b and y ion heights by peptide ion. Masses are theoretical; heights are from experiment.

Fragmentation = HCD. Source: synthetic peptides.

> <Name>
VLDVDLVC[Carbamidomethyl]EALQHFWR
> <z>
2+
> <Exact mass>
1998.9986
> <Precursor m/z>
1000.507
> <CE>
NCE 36
	175.119,"160" [y1+]
	213.160,"280" [b2+]
	328.187,"1000" [b3+]
	361.198,"170" [y2+]
	427.255,"80" [b4+]
	508.267,"220" [y3+]
	542.282,"390" [b5+]
	645.326,"370" [y4+]
	655.366,"70" [b6+]
	773.384,"220" [y5+]
	886.468,"240" [y6+]
	957.505,"500" [y7+]
	1086.548,"340" [y8+]
	1246.579,"890" [y9+]
	1345.647,"380" [y10+]
	1573.758,"200" [y12+]

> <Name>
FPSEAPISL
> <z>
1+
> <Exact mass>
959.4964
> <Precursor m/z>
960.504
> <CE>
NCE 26
	219.134,"40" [y2+]
	245.128,"60" [b2+]
	332.160,"20" [b3+]
	332.218,"10" [y3+]
	429.271,"910" [y4+]
	461.203,"120" [b4+]
	500.308,"280" [y5+]
	532.240,"1000" [b5+]
	629.293,"100" [b6+]
	742.377,"440" [b7+]
	813.435,"100" [y8+]
	829.409,"230" [b8+]

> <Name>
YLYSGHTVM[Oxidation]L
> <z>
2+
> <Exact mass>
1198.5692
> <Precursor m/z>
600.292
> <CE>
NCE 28
	132.102,"50" [y1+]
	277.155,"540" [b2+]
	279.137,"160" [y2+]
	378.206,"20" [y3+]
	440.218,"40" [b3+]
	462.218,"30" [y8++]
	479.253,"20" [y4+]
	518.760,"20" [y9++]
	534.745,"20" [b9++]
	616.312,"60" [y5+]
	673.334,"110" [y6+]
	721.330,"20" [b6+]
	760.366,"270" [y7+]
	822.378,"40" [b7+]
	921.446,"80" [b8+]
	923.429,"1000" [y8+]
	1036.513,"130" [y9+]
	1068.482,"50" [b9+]

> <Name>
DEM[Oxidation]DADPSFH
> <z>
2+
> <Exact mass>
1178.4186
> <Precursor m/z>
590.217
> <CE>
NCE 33
	156.077,"790" [y1+]
	245.077,"240" [b2+]
	303.145,"230" [y2+]
	390.177,"110" [y3+]
	392.112,"120" [b3+]
	468.182,"90" [y8++]
	487.230,"1000" [y4+]
	507.139,"60" [b4+]
	578.176,"20" [b5+]
	602.257,"160" [y5+]
	673.294,"110" [y6+]
	788.321,"160" [y7+]
	935.356,"50" [y8+]

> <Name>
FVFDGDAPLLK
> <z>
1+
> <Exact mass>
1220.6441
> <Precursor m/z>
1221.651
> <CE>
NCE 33
	147.113,"30" [y1+]
	247.144,"100" [b2+]
	260.197,"200" [y2+]
	373.281,"40" [y3+]
	394.213,"20" [b3+]
	470.334,"1000" [y4+]
	509.239,"40" [b4+]
	541.371,"390" [y5+]
	566.261,"20" [b5+]
	656.398,"30" [y6+]
	681.288,"100" [b6+]
	713.419,"240" [y7+]
	752.325,"100" [b7+]
	828.446,"80" [y8+]
	849.378,"40" [b8+]
	962.462,"80" [b9+]
	975.515,"100" [y9+]
	1074.583,"10" [y10+]
	1075.546,"30" [b10+]

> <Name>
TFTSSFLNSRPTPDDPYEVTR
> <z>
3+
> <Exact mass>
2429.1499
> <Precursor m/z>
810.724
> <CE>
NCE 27
	175.119,"20" [y1+]
	249.123,"360" [b2+]
	350.171,"90" [b3+]
	375.235,"20" [y3+]
	382.701,"20" [y6++]
	437.203,"10" [b4+]
	524.235,"10" [b5+]
	546.254,"30" [y9++]
	645.304,"20" [y11++]
	723.355,"30" [y12++]
	764.394,"360" [y6+]
	766.871,"90" [y13++]
	823.892,"230" [y14++]
	879.421,"80" [y7+]
	880.434,"310" [y15++]
	953.968,"270" [y16++]
	997.484,"280" [y17++]
	1041.000,"410" [y18++]
	1091.524,"1000" [y19++]
	1141.564,"10" [b10+]
	1165.058,"10" [y20++]
	1289.601,"40" [y11+]

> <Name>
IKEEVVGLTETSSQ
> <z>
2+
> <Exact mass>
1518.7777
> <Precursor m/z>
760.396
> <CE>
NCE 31
	147.076,"926" [y1+]
	234.108,"1000" [y2+]
	242.186,"232" [b2+]
	321.140,"295" [y3+]
	371.229,"158" [b3+]
	422.188,"189" [y4+]
	500.271,"147" [b4+]
	599.340,"453" [b5+]
	600.330,"168" [b11++]
	652.278,"189" [y6+]
	698.408,"716" [b6+]
	755.430,"263" [b7+]
	822.384,"137" [y8+]
	868.514,"589" [b8+]
	921.452,"74" [y9+]
	969.562,"274" [b9+]
	1098.604,"316" [b10+]
	1199.652,"158" [b11+]
	1286.684,"105" [b12+]
	1373.716,"74" [b13+]

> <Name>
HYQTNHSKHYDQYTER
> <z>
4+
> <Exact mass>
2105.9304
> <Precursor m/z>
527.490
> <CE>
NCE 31
	175.119,"315" [y1+]
	284.640,"37" [y4++]
	301.130,"389" [b2+]
	304.162,"130" [y2+]
	348.669,"19" [y5++]
	391.172,"185" [b6++]
	405.209,"759" [y3+]
	429.188,"37" [b3+]
	432.867,"130" [b10+++]
	434.688,"74" [b7++]
	471.209,"722" [b11+++]
	487.714,"93" [y7++]
	488.560,"222" [y11+++]
	498.736,"167" [b8++]
	513.896,"296" [b12+++]
	530.236,"93" [b4+]
	556.244,"352" [y8++]
	567.265,"93" [b9++]
	568.273,"1000" [y4+]
	602.943,"37" [y14+++]
	620.291,"111" [y9++]
	644.279,"241" [b5+]
	648.797,"56" [b10++]
	657.298,"519" [y15+++]
	663.807,"315" [y10++]
	696.331,"741" [y5+]
	732.337,"259" [y11++]
	770.340,"111" [b12++]
	781.338,"37" [b6+]
	811.358,"407" [y6+]
	839.882,"130" [y13++]
	974.421,"241" [y7+]
	996.465,"37" [b8+]
	1111.480,"37" [y8+]

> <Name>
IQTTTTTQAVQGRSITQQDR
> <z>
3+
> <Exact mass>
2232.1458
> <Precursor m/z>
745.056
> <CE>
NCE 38
	175.119,"430" [y1+]
	242.150,"360" [b2+]
	290.146,"40" [y2+]
	343.198,"60" [b3+]
	418.204,"40" [y3+]
	530.778,"40" [y9++]
	546.263,"40" [y4+]
	594.808,"60" [y10++]
	644.342,"60" [y11++]
	647.311,"60" [y5+]
	679.860,"140" [y12++]
	743.890,"120" [y13++]
	760.395,"40" [y6+]
	794.414,"270" [y14++]
	844.937,"330" [y15++]
	847.427,"90" [y7+]
	895.461,"280" [y16++]
	945.985,"380" [y17++]
	946.484,"360" [b9+]
	996.509,"1000" [y18++]
	1060.549,"60" [y9+]

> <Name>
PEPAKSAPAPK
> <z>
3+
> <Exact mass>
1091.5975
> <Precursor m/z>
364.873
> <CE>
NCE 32
	147.113,"240" [y1+]
	206.631,"130" [y4++]
	227.103,"460" [b2+]
	242.150,"20" [y5++]
	244.166,"1000" [y2+]
	315.203,"110" [y3+]
	324.155,"60" [b3+]
	341.182,"30" [b7++]
	349.713,"20" [y7++]
	385.232,"30" [y8++]
	395.193,"50" [b4+]
	412.255,"330" [y4+]
	433.758,"110" [y9++]
	483.293,"80" [y5+]
	570.325,"200" [y6+]
	681.357,"20" [b7+]
	698.420,"130" [y7+]
	769.457,"100" [y8+]

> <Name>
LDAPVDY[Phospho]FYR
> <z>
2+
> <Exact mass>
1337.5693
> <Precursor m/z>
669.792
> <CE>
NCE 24
	175.119,"20" [y1+]
	229.118,"200" [b2+]
	300.155,"130" [b3+]
	338.182,"20" [y2+]
	397.208,"10" [b4+]
	485.251,"20" [y3+]
	496.277,"20" [b5+]
	520.218,"1000" [y7++]
	555.736,"550" [y8++]
	613.250,"20" [y9++]
	728.280,"50" [y4+]
	843.307,"140" [y5+]
	942.376,"90" [y6+]
	1039.428,"350" [y7+]
	1110.466,"70" [y8+]
	1225.493,"40" [y9+]

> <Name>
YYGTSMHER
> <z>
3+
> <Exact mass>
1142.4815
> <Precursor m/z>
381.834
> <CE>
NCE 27
	175.119,"280" [y1+]
	221.114,"190" [y3++]
	286.634,"110" [y4++]
	304.162,"270" [y2+]
	327.134,"50" [b2+]
	330.150,"460" [y5++]
	380.674,"360" [y6++]
	409.185,"1000" [y7++]
	441.220,"770" [y3+]
	485.192,"20" [b8++]
	490.716,"350" [y8++]
	572.261,"470" [y4+]
	659.293,"1000" [y5+]
	760.341,"220" [y6+]
	817.362,"390" [y7+]

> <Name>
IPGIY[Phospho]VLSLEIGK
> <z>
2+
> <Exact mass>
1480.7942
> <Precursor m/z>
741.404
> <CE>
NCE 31
	147.113,"40" [y1+]
	204.134,"130" [y2+]
	211.144,"30" [b2+]
	268.166,"60" [b3+]
	317.218,"80" [y3+]
	381.250,"20" [b4+]
	446.261,"40" [y4+]
	559.345,"20" [y5+]
	607.825,"20" [y10++]
	636.336,"20" [y11++]
	646.377,"60" [y6+]
	684.862,"1000" [y12++]
	723.348,"80" [b6+]
	759.461,"50" [y7+]
	836.432,"20" [b7+]
	858.529,"30" [y8+]
	923.464,"30" [b8+]
	1101.559,"90" [y9+]
	1165.590,"50" [b10+]
	1214.643,"20" [y10+]
	1271.665,"80" [y11+]
	1368.717,"20" [y12+]